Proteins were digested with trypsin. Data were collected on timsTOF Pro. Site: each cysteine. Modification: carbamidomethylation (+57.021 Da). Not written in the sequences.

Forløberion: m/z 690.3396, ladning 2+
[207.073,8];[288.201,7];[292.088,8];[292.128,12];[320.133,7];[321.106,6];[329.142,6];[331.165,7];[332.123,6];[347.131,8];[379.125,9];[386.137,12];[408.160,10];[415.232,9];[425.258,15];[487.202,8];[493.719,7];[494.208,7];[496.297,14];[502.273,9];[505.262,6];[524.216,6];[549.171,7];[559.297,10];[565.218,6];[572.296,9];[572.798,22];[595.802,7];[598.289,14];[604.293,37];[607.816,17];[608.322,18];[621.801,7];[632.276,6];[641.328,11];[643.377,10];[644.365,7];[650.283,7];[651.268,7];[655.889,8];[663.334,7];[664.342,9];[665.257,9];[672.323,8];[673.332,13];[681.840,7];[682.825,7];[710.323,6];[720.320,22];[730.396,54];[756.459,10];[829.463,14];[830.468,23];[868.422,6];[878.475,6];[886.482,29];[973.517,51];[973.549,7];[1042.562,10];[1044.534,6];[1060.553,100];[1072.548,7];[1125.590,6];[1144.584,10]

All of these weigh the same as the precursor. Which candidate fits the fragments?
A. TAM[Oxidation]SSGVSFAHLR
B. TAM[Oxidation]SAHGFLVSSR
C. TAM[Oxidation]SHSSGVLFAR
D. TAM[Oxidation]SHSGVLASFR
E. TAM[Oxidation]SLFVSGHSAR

Choose A, TAM[Oxidation]SSGVSFAHLR. Per candidate, the matched b and y ions number 13 for A, 4 for B, 4 for C, 4 for D and 4 for E.

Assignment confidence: secure
Assigned peaks:
| m/z | ion |
|---|---|
| 1060.553 | y10 |
| 730.396 | y6 |
| 973.517 | y9 |
| 604.293 | y11(2+) |
| 886.482 | y8 |
| 425.258 | y3 |
| 496.297 | y4 |
| 829.463 | y7 |
| 292.128 | a3 |
| 643.377 | y5 |
| 1042.562 | y10-H2O |
| 415.232 | y7(2+) |
| 572.296 | y11-CH4SO(2+) |
| 379.125 | M[Oxidation]SSG internal |
| 650.283 | b7 |
| 320.133 | b3 |
| 681.840 | precursor-NH3(2+) |
| 288.201 | y2 |
| 632.276 | b7-H2O |